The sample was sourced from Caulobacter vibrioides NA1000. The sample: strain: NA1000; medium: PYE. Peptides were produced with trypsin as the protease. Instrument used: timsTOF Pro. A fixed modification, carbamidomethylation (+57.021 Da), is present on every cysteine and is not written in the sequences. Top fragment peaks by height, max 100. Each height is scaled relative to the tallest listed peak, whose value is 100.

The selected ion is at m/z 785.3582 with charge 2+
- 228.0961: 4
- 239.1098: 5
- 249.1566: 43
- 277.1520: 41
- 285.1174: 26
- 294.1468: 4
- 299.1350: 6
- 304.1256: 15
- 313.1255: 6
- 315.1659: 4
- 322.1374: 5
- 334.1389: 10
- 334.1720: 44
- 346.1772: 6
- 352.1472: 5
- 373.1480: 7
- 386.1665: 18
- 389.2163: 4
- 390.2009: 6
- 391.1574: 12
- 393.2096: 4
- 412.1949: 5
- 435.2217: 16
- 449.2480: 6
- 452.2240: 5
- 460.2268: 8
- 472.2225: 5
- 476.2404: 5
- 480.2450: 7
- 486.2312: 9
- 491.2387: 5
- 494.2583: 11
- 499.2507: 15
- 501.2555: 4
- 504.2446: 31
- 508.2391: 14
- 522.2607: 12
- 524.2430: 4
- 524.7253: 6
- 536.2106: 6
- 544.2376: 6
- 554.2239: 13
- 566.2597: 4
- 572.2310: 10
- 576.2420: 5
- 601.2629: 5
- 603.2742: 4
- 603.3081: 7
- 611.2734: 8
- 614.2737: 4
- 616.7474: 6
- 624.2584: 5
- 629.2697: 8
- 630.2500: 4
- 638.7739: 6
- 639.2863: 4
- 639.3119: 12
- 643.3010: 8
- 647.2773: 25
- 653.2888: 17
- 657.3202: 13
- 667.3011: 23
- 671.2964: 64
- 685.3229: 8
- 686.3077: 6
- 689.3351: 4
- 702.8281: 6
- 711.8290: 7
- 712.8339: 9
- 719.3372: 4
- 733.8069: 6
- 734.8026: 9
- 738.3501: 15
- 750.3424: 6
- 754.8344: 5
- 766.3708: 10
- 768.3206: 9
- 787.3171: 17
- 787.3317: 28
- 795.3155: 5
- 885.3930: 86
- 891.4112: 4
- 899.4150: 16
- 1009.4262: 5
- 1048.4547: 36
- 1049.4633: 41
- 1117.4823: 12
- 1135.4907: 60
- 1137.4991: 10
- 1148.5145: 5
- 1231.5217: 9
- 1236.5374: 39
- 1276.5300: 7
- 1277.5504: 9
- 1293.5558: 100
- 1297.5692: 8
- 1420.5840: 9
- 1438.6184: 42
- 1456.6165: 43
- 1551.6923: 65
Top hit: LYGTSYVDGDITHE, confident
Calculated monoisotopic mass: 1568.6995 Da
Intensity explained: 65%
Bonds covered: 12 of 13
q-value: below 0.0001
From protein: Bactofilin A BacA (bacA, A0A0H3C8L7)
Position in protein: 107-120
Organism: Caulobacter vibrioides
Precursor neutral mass: 1568.702 Da
Cleavage: one end was not made by the enzyme
Residues whose order the peaks leave open: V7-D8
Peak assignments: y12 1293.5558 | y8 885.3930 | y6 671.2964 | y10 1135.4907 | b3 334.1720 | a2 249.1566 | y13 1456.6165 | y13-H2O 1438.6184 | b2 277.1520 | y9 13C 1049.4633 | y11 1236.5374 | y9 1048.4547 | b5-H2O 504.2446 | y2 285.1174 | y12++ 647.2773 | b6-H2O 667.3011 | y3 386.1665 | y6-H2O 653.2888 | b8 899.4150 | b4 435.2217 | YGT-H2O internal 304.1256 | y4 499.2507 | a6 657.3202 | y10-H2O 1117.4823 | b5 522.2607 | a5 494.2583 | b7-H2O 766.3708 | TSY-H2O internal 334.1389 | y7-H2O 768.3206 | b6 685.3229 | b13++ 711.8290 | y9++ 524.7253 | b13-H2O++ 702.8281 | YGT internal 322.1374 | TSY internal 352.1472 | y5 614.2737